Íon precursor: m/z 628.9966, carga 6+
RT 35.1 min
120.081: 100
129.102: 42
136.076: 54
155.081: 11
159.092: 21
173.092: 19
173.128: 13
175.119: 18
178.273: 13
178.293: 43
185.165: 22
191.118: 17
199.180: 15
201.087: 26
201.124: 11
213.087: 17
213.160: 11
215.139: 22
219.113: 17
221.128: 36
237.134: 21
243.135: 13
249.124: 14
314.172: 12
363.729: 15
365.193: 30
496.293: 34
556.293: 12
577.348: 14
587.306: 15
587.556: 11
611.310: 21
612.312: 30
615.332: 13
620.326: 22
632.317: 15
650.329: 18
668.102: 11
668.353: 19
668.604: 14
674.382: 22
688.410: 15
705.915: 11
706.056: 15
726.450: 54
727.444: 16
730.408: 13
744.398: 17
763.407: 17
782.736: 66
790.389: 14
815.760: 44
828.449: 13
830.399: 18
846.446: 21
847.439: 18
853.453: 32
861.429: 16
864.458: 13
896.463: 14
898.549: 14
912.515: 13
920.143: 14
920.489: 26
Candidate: VHQPSTLTFAELVDDYEHYIKEGLEKPVEIIR
Est. probability: 99%
Modified residues: none; Formula: C172H266N42O53; Theoretical neutral mass: 3767.9410 Da; Mass error: -1.4 ppm; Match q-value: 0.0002; Species: Mus musculus; Measured neutral mass: 3767.936 Da; Order not shown by the fragments: V1-H2, P4-T6, Y16-E17, H18-I20, K21-E22, G23-K26, P27-I31
Assignments:
120.081: 100 [imm(F)]
129.102: 42 [unassigned]
136.076: 54 [imm(Y)]
155.081: 11 [unassigned]
159.092: 21 [unassigned]
173.092: 19 [int. AE-CO]
173.128: 13 [unassigned]
175.119: 18 [y1]
178.273: 13 [unassigned]
178.293: 43 [unassigned]
185.165: 22 [int. LV-CO]
191.118: 17 [int. FA-CO]
199.180: 15 [unassigned]
201.087: 26 [int. AE]
201.124: 11 [unassigned]
213.087: 17 [unassigned]
213.160: 11 [int. LV]
215.139: 22 [int. TL]
219.113: 17 [int. FA]
221.128: 36 [int. TF-CO]
237.134: 21 [b2]
243.135: 13 [int. EL]
249.124: 14 [int. TF]
314.172: 12 [int. AEL]
363.729: 15 [y6^2+]
365.193: 30 [b3]
496.293: 34 [unassigned]
556.293: 12 [unassigned]
577.348: 14 [y10^2+]
587.306: 15 [unassigned]
587.556: 11 [unassigned]
611.310: 21 [unassigned]
612.312: 30 [unassigned]
615.332: 13 [unassigned]
620.326: 22 [unassigned]
632.317: 15 [b6-H2O]
650.329: 18 [b6]
668.102: 11 [unassigned]
668.353: 19 [unassigned]
668.604: 14 [unassigned]
674.382: 22 [unassigned]
688.410: 15 [unassigned]
705.915: 11 [y12^2+]
706.056: 15 [y17^3+]
726.450: 54 [y6]
727.444: 16 [unassigned]
730.408: 13 [unassigned]
744.398: 17 [y18^3+]
763.407: 17 [b7]
782.736: 66 [y19^3+]
790.389: 14 [unassigned]
815.760: 44 [y20^3+]
828.449: 13 [unassigned]
830.399: 18 [unassigned]
846.446: 21 [b8-H2O]
847.439: 18 [b8-NH3]
853.453: 32 [y21^3+]
861.429: 16 [unassigned]
864.458: 13 [b8]
896.463: 14 [y22^3+]
898.549: 14 [unassigned]
912.515: 13 [y15^2+]
920.143: 14 [y23^3+]
920.489: 26 [unassigned]

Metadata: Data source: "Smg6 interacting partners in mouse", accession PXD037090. The sample derives from Mus musculus. Protein cleavage by trypsin. Mass spectrometer: LTQ Orbitrap Elite. Fragmentation method: HCD.